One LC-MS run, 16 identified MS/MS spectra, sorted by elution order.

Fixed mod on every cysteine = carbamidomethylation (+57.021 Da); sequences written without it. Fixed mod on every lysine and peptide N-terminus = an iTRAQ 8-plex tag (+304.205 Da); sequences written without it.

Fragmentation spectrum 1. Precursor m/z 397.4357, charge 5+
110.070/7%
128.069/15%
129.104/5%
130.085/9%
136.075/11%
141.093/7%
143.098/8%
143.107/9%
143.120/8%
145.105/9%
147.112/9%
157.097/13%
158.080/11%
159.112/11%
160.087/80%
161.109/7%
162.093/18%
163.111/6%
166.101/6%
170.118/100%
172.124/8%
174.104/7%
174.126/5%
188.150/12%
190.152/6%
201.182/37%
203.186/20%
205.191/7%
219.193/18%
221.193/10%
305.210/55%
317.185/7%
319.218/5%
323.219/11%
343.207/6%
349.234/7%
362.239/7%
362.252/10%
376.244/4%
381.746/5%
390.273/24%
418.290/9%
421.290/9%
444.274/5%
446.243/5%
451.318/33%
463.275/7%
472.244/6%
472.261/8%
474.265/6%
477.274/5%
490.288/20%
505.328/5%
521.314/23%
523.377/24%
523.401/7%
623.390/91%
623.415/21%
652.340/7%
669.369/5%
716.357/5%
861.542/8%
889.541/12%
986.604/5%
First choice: ISVREPM(+15.99)QTGIK (very likely)
Explained intensity: 12%
Backbone bonds with an ion: 3 of 11
Order taken from the database: I1-S2, V3-E5, P6-I11
Annotated peaks: 305.210 [tag ion] | 451.318 [y1] | 889.541 [b5] | 861.542 [a5] | 505.328 [b2]

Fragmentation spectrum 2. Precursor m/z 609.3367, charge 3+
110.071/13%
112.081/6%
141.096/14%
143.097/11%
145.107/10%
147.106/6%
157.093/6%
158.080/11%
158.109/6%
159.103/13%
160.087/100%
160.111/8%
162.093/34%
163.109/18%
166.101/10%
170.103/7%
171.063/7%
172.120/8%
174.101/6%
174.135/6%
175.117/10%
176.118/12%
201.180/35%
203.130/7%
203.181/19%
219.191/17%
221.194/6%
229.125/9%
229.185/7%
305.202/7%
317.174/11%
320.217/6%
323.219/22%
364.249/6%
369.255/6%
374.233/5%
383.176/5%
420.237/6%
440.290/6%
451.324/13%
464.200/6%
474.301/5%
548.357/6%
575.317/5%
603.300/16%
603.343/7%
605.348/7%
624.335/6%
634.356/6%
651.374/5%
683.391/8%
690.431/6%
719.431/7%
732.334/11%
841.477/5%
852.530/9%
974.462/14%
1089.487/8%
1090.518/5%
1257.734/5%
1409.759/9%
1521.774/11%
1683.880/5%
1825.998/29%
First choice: KDLEEWNQR (very likely)
Explained intensity: 17%
Backbone bonds with an ion: 6 of 8
Order taken from the database: L3-E4, N7-Q8
Annotated peaks: 1825.998 [parent] | 603.300 [y4] | 974.462 [y7] | 732.334 [y5] | 175.117 [y1] | 852.530 [b2] | 1409.759 [b6] | 1089.487 [y8] | 603.343 [b5-H2O(2+)] | 369.255 [b1(2+)] | 474.301 [b3-H2O(2+)]

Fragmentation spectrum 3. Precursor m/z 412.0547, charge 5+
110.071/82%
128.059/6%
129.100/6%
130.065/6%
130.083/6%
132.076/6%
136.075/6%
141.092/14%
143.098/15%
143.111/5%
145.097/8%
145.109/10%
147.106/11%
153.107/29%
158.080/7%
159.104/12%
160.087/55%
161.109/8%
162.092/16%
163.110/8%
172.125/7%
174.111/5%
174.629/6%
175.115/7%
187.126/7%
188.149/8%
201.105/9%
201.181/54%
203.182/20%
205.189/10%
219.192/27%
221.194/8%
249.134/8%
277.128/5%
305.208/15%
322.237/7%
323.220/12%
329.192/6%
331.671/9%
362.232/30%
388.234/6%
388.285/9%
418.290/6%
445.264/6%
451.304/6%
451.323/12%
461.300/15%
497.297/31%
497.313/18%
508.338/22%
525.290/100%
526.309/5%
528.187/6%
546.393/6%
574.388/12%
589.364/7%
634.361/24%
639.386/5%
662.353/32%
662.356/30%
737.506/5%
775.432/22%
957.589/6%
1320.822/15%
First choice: GYHLLKPMGK (near certain)
Explained intensity: 39%
Backbone bonds with an ion: 8 of 9
Order taken from the database: L5-K6
Annotated peaks: 525.290 [b2] | 110.071 [Imm-H] | 497.297 [a2] | 662.356 [b3] | 362.232 [b1] | 634.361 [a3] | 775.432 [b4] | 508.338 [y2] | 1320.822 [b6] | 451.323 [y1] | 136.075 [Imm-Y] | 639.386 [y3]

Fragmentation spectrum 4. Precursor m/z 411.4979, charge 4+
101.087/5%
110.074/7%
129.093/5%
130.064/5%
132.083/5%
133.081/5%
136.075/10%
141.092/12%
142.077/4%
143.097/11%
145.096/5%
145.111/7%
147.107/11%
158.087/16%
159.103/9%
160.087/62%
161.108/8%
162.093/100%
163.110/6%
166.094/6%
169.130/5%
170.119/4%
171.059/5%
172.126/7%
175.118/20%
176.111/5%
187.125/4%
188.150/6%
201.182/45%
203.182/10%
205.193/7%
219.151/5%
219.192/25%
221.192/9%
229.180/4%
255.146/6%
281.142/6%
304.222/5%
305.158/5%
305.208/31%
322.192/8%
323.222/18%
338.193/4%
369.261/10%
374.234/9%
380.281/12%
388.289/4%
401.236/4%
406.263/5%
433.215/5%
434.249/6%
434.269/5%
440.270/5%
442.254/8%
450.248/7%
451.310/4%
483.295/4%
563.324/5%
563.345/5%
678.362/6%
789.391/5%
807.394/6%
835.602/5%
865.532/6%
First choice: KVEDLQFR (very likely)
Explained intensity: 12%
Backbone bonds with an ion: 7 of 7
Order taken from the database: none
Annotated peaks: 175.118 [y1] | 369.261 [b1(2+)] | 322.192 [y2] | 450.248 [y3] | 678.362 [y5] | 807.394 [y6] | 433.215 [y3-NH3] | 305.158 [y2-NH3] | 563.324 [y4] | 789.391 [y6-H2O]

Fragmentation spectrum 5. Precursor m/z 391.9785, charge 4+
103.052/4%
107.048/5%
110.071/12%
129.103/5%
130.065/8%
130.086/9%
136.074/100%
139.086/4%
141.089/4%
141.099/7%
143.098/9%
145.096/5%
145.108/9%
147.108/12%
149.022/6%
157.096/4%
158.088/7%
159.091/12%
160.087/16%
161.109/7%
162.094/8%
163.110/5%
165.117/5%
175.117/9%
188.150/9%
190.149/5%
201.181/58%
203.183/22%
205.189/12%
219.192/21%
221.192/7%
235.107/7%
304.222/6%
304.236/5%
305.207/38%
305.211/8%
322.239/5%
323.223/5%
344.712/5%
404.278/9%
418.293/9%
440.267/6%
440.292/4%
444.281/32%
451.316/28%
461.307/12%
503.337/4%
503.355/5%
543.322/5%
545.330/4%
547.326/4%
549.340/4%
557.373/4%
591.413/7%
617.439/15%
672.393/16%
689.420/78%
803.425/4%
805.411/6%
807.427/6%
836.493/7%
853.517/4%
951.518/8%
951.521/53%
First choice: RLDFDYK (very likely)
Explained intensity: 37%
Backbone bonds with an ion: 5 of 6
Order taken from the database: L2-D3
Annotated peaks: 136.074 [Imm-Y] | 689.420 [b3] | 951.521 [b5] | 451.316 [y1] | 672.393 [b3-NH3] | 461.307 [b1] | 305.211 [tag ion] | 836.493 [b4] | 557.373 [b2-NH3]

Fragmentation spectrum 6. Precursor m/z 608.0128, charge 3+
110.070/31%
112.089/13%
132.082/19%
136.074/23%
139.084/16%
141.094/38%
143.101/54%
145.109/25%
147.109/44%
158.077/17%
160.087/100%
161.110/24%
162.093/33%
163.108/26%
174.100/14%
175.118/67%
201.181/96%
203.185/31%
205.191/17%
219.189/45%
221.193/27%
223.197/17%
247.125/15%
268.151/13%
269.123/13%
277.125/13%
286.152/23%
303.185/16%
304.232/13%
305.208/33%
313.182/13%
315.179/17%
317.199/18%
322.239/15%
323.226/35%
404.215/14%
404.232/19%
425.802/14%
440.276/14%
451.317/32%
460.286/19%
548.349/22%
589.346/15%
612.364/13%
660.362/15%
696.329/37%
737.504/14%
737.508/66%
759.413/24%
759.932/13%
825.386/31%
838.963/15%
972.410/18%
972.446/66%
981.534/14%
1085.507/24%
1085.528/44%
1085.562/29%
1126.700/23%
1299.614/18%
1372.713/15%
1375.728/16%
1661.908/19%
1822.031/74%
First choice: KIFEYETQR (near certain)
Explained intensity: 29%
Backbone bonds with an ion: 6 of 8
Order taken from the database: Y5-E6, T7-Q8
Annotated peaks: 1822.031 [parent] | 175.118 [y1] | 972.446 [y7] | 737.508 [b1] | 1085.528 [y8] | 696.329 [y5] | 825.386 [y6] | 136.074 [Imm-Y] | 286.152 [y2-NH3] | 1126.700 [b4] | 404.232 [y3] | 425.802 [b2(2+)] | 112.089 [Imm-R-NH3]

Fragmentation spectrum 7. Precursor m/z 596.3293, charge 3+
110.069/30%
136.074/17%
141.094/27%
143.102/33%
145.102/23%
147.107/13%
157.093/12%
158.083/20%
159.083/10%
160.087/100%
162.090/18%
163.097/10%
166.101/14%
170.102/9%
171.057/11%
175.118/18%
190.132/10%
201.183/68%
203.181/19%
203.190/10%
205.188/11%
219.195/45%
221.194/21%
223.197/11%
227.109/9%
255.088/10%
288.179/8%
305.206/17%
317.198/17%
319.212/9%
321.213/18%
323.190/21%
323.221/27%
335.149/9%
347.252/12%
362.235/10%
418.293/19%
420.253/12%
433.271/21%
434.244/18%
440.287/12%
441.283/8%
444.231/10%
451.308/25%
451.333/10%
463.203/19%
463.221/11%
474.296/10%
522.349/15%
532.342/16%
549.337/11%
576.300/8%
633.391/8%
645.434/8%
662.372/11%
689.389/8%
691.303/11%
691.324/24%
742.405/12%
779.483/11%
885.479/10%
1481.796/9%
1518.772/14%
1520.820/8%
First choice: IMKDLDQCR (very likely)
Explained intensity: 9%
Backbone bonds with an ion: 6 of 8
Order taken from the database: K3-D4, L5-D6
Annotated peaks: 691.324 [y5] | 463.203 [y3] | 418.293 [b1] | 175.118 [y1] | 549.337 [b2] | 335.149 [y2]

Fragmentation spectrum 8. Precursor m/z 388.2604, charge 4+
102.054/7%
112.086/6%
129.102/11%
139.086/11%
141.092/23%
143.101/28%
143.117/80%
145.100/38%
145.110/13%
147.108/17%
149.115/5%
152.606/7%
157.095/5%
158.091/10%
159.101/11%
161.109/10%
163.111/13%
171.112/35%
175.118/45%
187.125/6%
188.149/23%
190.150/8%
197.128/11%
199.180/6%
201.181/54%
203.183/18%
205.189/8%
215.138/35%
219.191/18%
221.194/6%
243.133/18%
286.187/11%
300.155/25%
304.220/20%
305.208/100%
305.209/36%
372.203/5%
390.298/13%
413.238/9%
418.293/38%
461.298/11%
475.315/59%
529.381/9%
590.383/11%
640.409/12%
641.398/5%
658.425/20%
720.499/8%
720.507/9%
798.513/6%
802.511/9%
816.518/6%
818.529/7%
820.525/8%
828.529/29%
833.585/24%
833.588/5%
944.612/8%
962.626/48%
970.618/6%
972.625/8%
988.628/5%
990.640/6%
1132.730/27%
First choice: IGIEIIKR (near certain)
Explained intensity: 30%
Backbone bonds with an ion: 6 of 7
Order taken from the database: I6-K7
Annotated peaks: 475.315 [b2] | 962.626 [y5] | 175.118 [y1] | 418.293 [b1] | 305.209 [tag ion] | 1132.730 [y7] | 300.155 [int(GIE)] | 390.298 [a1] | 590.383 [y2-NH3] | 158.091 [y1-NH3] | 413.238 [int(GIEI)] | 720.507 [y3] | 944.612 [y5-H2O] | 102.054 [Imm-E] | 112.086 [Imm-R-NH3] | 833.588 [y4]

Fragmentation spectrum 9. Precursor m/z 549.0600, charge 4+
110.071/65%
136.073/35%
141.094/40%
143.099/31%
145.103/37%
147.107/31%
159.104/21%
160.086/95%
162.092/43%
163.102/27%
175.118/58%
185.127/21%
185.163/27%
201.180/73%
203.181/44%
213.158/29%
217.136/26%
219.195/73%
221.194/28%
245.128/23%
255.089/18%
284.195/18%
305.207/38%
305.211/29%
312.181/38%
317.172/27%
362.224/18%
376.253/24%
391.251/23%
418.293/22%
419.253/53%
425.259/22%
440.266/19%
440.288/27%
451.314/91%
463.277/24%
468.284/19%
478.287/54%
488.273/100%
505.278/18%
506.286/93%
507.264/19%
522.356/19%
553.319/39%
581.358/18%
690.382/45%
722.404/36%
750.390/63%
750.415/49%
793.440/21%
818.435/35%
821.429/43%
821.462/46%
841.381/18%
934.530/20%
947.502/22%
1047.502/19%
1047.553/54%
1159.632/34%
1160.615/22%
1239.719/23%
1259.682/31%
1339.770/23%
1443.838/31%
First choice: GGSPFAIVITQQHQIHR (near certain)
Explained intensity: 39%
Backbone bonds with an ion: 12 of 16
Order taken from the database: G1-G2, P4-F5, A6-I7, T10-Q11
Annotated peaks: 488.273 [b3-H2O] | 506.286 [b3] | 110.071 [Imm-H] | 175.118 [y1] | 478.287 [a3] | 1047.553 [y8] | 419.253 [b2] | 750.415 [b5] | 690.382 [y5] | 553.319 [y4] | 312.181 [y2] | 722.404 [y12(2+)] | 818.435 [y6] | 1259.682 [y10] | 1443.838 [y12] | 305.211 [tag ion] | 1160.615 [y9] | 425.259 [y3] | 934.530 [b7] | 507.264 [int(QHQI)] | 284.195 [int(AIV)]

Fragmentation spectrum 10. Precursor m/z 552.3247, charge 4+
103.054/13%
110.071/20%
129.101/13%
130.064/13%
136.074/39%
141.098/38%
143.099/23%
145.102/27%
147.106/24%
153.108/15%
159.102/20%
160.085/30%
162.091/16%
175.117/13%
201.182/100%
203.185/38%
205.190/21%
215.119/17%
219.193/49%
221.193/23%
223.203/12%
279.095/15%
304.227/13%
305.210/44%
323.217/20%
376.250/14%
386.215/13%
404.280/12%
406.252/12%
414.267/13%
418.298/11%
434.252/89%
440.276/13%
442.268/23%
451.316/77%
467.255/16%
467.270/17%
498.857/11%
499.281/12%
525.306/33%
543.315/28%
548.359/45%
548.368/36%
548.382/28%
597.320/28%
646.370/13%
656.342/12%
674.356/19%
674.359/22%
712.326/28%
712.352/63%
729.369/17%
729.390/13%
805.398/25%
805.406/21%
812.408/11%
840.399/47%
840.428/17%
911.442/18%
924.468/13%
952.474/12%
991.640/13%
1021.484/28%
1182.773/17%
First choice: EYDQALADLKK (near certain)
Explained intensity: 26%
Backbone bonds with an ion: 8 of 10
Order taken from the database: A7-D8, L9-K10
Annotated peaks: 434.252 [b1] | 451.316 [y1] | 712.352 [b3] | 840.399 [b4] | 136.074 [Imm-Y] | 597.320 [b2] | 911.442 [b5] | 1182.773 [y5] | 406.252 [a1] | 812.408 [a4] | 498.857 [y3(2+)]

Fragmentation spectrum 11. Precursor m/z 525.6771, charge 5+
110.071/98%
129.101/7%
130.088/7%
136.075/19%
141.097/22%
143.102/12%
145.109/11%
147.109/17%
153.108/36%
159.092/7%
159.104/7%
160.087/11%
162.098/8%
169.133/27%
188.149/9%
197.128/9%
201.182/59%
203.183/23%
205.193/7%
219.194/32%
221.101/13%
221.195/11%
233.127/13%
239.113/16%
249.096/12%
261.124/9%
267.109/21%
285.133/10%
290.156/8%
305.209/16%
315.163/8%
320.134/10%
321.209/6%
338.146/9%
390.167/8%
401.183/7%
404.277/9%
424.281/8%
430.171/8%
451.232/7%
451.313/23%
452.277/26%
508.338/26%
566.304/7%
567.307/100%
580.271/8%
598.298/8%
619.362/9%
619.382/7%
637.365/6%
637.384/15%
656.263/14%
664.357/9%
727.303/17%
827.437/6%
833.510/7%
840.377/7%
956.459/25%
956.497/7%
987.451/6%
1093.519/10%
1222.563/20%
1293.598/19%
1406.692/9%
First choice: FDPYEHEALFHTPVEGK (near certain)
Explained intensity: 62%
Backbone bonds with an ion: 13 of 16
Order taken from the database: F10-T12, P13-V14
Annotated peaks: 567.307 [b2] | 110.071 [Imm-H] | 169.133 [int(PV-CO)] | 452.277 [b1] | 508.338 [y2] | 956.459 [b5] | 451.313 [y1] | 267.109 [int(EH)] | 1222.563 [b7] | 136.075 [Imm-Y] | 1293.598 [b8] | 727.303 [int(PYEHEA)] | 305.209 [tag ion] | 239.113 [int(HT)] | 637.384 [y3] | 656.263 [int(PYEHE)] | 221.101 [int(HT-H2O)] | 233.127 [int(PY-CO)] | 249.096 [int(EH-H2O)] | 1093.519 [b6] | 285.133 [int(FH)] | 320.134 [int(HEA-H2O)] | 1406.692 [b9] | 338.146 [int(HEA)] | 197.128 [int(PV)] | 664.357 [b3] | 261.124 [int(PY)] | 619.362 [y3-H2O] | 424.281 [a1] | 390.167 [int(PYE)] | 430.171 [int(YEH)] | 833.510 [y5] | 827.437 [b4]

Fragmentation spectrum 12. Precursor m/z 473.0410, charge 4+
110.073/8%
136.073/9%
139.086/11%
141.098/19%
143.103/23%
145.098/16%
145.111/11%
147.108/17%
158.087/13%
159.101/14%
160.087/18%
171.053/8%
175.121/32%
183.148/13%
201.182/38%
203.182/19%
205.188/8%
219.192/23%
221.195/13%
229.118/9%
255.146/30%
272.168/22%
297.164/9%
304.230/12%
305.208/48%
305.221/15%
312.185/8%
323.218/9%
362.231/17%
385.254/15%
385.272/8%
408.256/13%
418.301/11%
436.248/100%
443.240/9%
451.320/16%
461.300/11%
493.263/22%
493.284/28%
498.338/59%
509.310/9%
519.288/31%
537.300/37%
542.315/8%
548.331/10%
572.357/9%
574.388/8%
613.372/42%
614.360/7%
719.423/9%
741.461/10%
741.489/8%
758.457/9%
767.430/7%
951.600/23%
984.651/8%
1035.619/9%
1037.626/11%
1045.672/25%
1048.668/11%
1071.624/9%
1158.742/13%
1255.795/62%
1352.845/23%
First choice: MTPPIKDLLPR (near certain)
Explained intensity: 49%
Backbone bonds with an ion: 10 of 10
Order taken from the database: none
Annotated peaks: 436.248 [b1] | 1255.795 [y8] | 498.338 [y4] | 305.208 [tag ion] | 613.372 [y5] | 537.300 [b2] | 175.121 [y1] | 519.288 [b2-H2O] | 255.146 [y2-NH3] | 1045.672 [y6] | 1352.845 [y9] | 272.168 [y2] | 385.254 [y3] | 1158.742 [y7] | 408.256 [a1] | 548.331 [int(KD)] | 229.118 [int(DL)] | 509.310 [a2]

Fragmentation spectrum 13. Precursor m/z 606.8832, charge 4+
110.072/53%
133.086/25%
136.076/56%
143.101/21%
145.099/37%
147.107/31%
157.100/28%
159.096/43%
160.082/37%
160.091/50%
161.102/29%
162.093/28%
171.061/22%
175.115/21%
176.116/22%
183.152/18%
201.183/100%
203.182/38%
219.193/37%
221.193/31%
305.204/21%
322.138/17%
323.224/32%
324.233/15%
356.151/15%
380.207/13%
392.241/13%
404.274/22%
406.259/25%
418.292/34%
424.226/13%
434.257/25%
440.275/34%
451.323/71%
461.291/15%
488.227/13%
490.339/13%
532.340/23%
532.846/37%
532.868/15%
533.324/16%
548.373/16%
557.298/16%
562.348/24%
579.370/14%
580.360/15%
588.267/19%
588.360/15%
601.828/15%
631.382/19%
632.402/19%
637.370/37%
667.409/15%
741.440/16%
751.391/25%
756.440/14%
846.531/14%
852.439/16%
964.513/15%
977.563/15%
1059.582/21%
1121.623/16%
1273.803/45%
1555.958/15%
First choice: EVVKPLLVSTLGEK (near certain)
Explained intensity: 16%
Backbone bonds with an ion: 7 of 13
Order taken from the database: P5-L11
Annotated peaks: 451.323 [y1] | 637.370 [y3] | 532.846 [b4(2+)] | 406.259 [a1] | 434.257 [b1] | 562.348 [y2-H2O] | 632.402 [b3] | 533.324 [b2] | 580.360 [y2]

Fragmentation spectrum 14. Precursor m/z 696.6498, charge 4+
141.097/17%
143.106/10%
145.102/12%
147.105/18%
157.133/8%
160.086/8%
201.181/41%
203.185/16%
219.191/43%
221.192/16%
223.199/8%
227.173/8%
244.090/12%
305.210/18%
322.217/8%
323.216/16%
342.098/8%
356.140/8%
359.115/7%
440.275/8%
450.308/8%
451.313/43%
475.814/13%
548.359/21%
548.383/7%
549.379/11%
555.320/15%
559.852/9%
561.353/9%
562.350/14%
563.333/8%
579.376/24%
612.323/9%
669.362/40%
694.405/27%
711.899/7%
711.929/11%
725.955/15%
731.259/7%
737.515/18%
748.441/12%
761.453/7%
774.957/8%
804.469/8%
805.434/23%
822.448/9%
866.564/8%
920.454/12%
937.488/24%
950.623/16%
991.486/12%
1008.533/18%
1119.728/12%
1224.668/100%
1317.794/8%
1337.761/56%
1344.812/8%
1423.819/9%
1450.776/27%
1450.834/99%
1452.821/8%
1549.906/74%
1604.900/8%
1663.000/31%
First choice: KEQDDLLVLLADQDQK (near certain)
Explained intensity: 53%
Backbone bonds with an ion: 14 of 15
Order taken from the database: Q3-D4
Annotated peaks: 1224.668 [b5] | 1450.834 [b7] | 1549.906 [b8] | 1337.761 [b6] | 451.313 [y1] | 1663.000 [b9] | 694.405 [y3] | 579.376 [y2] | 937.488 [y5] | 805.434 [y4-NH3] | 737.515 [b1] | 1008.533 [y6] | 305.210 [tag ion] | 555.320 [b4(2+)] | 562.350 [y2-NH3] | 991.486 [y6-NH3] | 920.454 [y5-NH3] | 822.448 [y4] | 227.173 [int(LL)] | 866.564 [b2]

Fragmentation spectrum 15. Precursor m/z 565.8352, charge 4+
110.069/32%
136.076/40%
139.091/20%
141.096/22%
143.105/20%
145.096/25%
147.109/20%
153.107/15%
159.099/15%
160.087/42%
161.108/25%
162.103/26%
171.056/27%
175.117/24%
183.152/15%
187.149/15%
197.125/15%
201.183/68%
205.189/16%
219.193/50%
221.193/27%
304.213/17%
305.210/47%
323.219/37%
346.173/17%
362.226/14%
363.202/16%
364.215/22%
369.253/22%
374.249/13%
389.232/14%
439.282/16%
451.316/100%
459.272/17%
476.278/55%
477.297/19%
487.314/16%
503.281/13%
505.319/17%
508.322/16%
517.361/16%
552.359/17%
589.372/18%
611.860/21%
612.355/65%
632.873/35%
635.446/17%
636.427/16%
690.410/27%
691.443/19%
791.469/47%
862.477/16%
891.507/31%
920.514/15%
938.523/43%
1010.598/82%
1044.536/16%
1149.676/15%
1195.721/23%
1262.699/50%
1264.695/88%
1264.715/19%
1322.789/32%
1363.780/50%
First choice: KGTDVNVFTTILTSR (very likely)
Explained intensity: 29%
Backbone bonds with an ion: 10 of 14
Order taken from the database: G2-D4, V5-N6, T13-S14
Annotated peaks: 1010.598 [b4] | 612.355 [b6(2+)] | 476.278 [y4] | 305.210 [tag ion] | 791.469 [y7] | 938.523 [y8] | 1322.789 [b7] | 690.410 [y6] | 175.117 [y1] | 369.253 [b1(2+)] | 589.372 [y5] | 346.173 [y3-NH3] | 439.282 [b3-H2O(2+)] | 363.202 [y3] | 920.514 [y8-H2O]

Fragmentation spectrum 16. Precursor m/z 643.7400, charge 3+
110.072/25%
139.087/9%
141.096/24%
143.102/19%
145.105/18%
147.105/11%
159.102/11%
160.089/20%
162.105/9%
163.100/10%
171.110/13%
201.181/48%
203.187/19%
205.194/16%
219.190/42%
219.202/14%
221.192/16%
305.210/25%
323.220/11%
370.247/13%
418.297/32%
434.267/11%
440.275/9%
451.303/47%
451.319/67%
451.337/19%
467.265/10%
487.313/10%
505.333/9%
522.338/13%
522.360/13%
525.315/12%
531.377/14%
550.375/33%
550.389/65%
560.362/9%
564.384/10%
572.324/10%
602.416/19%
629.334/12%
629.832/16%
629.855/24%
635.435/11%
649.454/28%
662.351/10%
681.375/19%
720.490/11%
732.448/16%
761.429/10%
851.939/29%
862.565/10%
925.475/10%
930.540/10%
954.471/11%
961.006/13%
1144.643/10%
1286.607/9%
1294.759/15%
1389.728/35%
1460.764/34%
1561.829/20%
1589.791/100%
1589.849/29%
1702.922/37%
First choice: LIAHAGSLLNLAK (near certain)
Explained intensity: 23%
Backbone bonds with an ion: 10 of 12
Order taken from the database: S7-L8, L9-N10
Annotated peaks: 451.319 [y1] | 418.297 [b1] | 110.072 [Imm-H] | 305.210 [tag ion] | 602.416 [b3] | 732.448 [y4-NH3] | 1294.759 [b10] | 531.377 [b2] | 370.247 [b4(2+)] | 522.360 [y2] | 525.315 [b8-H2O(2+)] | 635.435 [y3] | 434.267 [b6(2+)] | 862.565 [y5] | 505.333 [y2-NH3] | 560.362 [y8(2+)]

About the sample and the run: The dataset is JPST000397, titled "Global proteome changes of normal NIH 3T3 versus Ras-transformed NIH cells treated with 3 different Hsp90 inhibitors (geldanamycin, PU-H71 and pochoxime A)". The sample was obtained from Mus musculus. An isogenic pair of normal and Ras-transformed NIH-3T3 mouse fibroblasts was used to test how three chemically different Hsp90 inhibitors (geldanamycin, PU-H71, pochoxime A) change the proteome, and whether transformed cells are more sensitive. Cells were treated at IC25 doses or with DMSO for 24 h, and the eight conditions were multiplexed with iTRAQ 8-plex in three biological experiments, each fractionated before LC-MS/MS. Recorded for this sample: material: cultured fibroblast cells; time: 24 h treatment; medium: DMEM with 10% fetal bovine serum; mixed in run: normal NIH-3T3 and Ras-transformed NIH-3T3 cells treated with vehicle (DMSO), geldanamycin, PU-H71 or pochoxime A. Protein cleavage by trypsin. MS/MS acquired on TripleTOF 5600.